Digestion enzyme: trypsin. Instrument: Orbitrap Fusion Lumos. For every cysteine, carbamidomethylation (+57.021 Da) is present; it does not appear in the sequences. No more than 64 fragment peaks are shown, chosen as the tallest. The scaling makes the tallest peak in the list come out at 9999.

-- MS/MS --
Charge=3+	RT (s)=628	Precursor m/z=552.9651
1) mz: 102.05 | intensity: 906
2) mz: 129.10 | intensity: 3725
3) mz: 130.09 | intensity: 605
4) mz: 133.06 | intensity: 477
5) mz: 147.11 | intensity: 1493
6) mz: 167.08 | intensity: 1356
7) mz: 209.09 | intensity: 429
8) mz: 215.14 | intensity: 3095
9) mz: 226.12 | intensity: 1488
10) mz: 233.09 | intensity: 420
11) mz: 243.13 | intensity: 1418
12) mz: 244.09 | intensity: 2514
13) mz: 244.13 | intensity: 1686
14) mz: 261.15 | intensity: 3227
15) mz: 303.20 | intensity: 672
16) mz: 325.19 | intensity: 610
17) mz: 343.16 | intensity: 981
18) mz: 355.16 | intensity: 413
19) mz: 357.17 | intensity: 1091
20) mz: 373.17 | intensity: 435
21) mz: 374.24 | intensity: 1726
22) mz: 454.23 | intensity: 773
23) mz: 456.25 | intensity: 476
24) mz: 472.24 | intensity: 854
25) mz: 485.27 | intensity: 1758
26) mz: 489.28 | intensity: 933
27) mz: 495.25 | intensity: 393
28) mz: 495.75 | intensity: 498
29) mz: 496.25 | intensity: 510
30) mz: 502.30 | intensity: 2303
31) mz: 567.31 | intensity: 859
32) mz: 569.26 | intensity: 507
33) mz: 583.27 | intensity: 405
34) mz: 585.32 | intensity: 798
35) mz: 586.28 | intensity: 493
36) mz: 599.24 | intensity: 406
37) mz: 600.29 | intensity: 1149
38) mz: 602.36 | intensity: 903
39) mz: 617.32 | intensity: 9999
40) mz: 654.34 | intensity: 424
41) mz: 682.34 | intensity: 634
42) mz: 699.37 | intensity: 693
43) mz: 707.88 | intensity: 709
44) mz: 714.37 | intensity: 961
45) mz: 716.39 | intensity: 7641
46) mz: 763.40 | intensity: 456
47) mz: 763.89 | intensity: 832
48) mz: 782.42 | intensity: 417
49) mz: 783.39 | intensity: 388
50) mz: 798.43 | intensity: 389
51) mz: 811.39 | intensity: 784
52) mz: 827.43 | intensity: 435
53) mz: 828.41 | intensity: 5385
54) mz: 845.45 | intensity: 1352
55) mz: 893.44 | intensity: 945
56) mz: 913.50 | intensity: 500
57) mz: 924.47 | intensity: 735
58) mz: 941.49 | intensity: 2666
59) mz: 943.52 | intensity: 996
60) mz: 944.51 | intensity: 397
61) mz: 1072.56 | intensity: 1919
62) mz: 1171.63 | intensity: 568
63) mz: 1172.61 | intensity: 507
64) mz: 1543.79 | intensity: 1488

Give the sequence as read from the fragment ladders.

With a charge of 3+, the precursor at m/z 552.9651 amounts to 1655.873 Da as a neutral molecule.

Starting from water plus a proton (19.018), the y series reads from the C-terminus:
y1 147.11: +128.09 = K
y2 261.15: +114.04 = N
y3 374.24: +113.09 = L/I
y4 502.30: +128.06 = Q
y5 617.32: +115.02 = D
y6 716.39: +99.07 = V
y8 943.52: +227.13 = tentatively A + R, or L/I + N, or Q + V, order unknown
y9 1072.56: +129.04 = E
y10 1171.63: +99.07 = V
y 1543.79: +372.16 = a gap consistent with W + W
From the last y ion up to MH+: 113.09 = L/I

Series: b; read from: N-terminus; start: a proton (1.007):
b2 243.13: +242.12 = tentatively E + L/I, or K + N, order unknown
b 585.32: +342.19 = tentatively R + W, order unknown
b 714.37: +129.05 = E
b 828.41: +114.04 = N
b 941.49: +113.08 = L/I

Joining the ladders at b 243.13 and y 1543.79: 129.03 = E
Joining the ladders at b 243.13 and y 1171.63: 243.13 = tentatively D + K, or R + S, order unknown

That gives LE[243.13]VENLVDQLNK; these steps do not settle the rest. Mass does not tell L from I, so L stands for either.

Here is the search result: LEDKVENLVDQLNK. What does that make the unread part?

243.13 = DK (calculated 243.122)
Its calculated mass is 1655.873 Da, and the precursor gives 1655.873.

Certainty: firm, 99%
Peaks accounted for:
ion	m/z
imm E	102.05
y1-H2O	129.10
y1-NH3	130.09
y1	147.11
a2	215.14
b2	243.13
internal EN	244.09
y2-NH3	244.13
y2	261.15
internal VEN	343.16
internal EDK-H2O	355.16
internal EDK	373.17
y3	374.24
internal EDKV	472.24
y4-NH3	485.27
y4	502.30
b5-H2O	567.31
b5	585.32
y5	617.32
y6-NH3	699.37
y12 2+	707.88
b6	714.37
y6	716.39
y13-H2O 2+	763.40
y13-NH3 2+	763.89
b7-NH3	811.39
b7	828.41
a8	913.50
b8-NH3	924.47
b8	941.49
y8	943.52
y9	1072.56
y10	1171.63
y13	1543.79